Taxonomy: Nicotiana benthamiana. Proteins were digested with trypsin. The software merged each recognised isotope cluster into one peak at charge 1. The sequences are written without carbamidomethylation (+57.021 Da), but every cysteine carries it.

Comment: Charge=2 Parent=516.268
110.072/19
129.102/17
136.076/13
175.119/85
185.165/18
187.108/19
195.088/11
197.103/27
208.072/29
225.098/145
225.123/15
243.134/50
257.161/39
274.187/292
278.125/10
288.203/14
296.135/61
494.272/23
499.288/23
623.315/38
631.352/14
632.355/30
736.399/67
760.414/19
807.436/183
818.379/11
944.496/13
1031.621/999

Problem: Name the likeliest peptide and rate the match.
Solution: SHAIEAFTR
ID confidence: 99%

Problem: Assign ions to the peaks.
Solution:
imm(H)	110.072
y1	175.119
a2	197.103
b2	225.098
b3-H2O	278.125
b3	296.135
y4	494.272
y5	623.315
y6	736.399
y7	807.436
y8	944.496

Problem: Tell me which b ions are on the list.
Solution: b2 and b3.

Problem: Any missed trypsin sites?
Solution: Missed cleavages: none.